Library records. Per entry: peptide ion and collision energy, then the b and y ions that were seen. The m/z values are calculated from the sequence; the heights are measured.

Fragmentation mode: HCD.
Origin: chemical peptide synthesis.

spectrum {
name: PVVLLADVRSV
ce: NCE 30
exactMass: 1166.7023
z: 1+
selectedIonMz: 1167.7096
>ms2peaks
197.128 : 400 b2
296.197 : 1100 b3
361.219 : 1000 y3
409.281 : 1200 b4
460.288 : 10000 y4
522.365 : 600 b5
575.315 : 400 y5
593.402 : 500 b6
708.429 : 1100 b7
807.497 : 400 b8
963.599 : 1000 b9
1050.631 : 400 b10
}

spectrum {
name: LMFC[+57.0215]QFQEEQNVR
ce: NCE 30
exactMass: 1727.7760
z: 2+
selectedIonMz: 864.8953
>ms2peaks
175.119 : 2400 y1
245.132 : 5601 b2
274.187 : 1100 y2
388.230 : 1899 y3
392.200 : 1500 b3
516.289 : 2800 y4
552.231 : 700 b4
589.283 : 500 y9++
645.331 : 3999 y5
669.299 : 1600 y10++
680.289 : 800 b5
742.833 : 1200 y11++
774.374 : 5801 y6
808.353 : 200 y12++
827.358 : 500 b6
902.433 : 7402 y7
955.416 : 100 b7
1049.501 : 10000 y8
1084.459 : 100 b8
1177.560 : 5498 y9
1337.590 : 3999 y10
1484.659 : 2800 y11
}

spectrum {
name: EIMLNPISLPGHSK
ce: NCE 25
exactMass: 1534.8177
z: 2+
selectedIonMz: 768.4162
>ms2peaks
147.113 : 500 y1
234.145 : 200 y2
243.134 : 2100 b2
371.204 : 100 y3
374.174 : 2900 b3
468.269 : 700 y9++
487.258 : 1100 b4
525.278 : 4099 y5
581.833 : 400 y11++
601.301 : 1500 b5
638.362 : 800 y6
647.353 : 1100 y12++
703.895 : 100 y13++
725.394 : 1801 y7
838.478 : 500 y8
935.531 : 10000 y9
1049.574 : 3301 y10
1162.658 : 1000 y11
1293.698 : 400 y12
}

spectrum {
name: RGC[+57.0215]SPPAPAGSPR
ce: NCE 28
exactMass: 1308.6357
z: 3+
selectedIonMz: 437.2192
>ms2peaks
175.119 : 200 y1
231.100 : 400 b4++
272.172 : 200 y2
279.626 : 3301 b5++
292.661 : 9800 y6++
328.153 : 1100 b6++
359.204 : 200 y3
363.671 : 300 b7++
374.160 : 200 b3
412.198 : 500 b8++
416.225 : 3301 y4
425.233 : 400 y9++
461.193 : 5298 b4
487.262 : 3799 y5
558.245 : 400 b5
584.315 : 10000 y6
655.352 : 1100 y7
726.335 : 6299 b7
752.405 : 1000 y8
}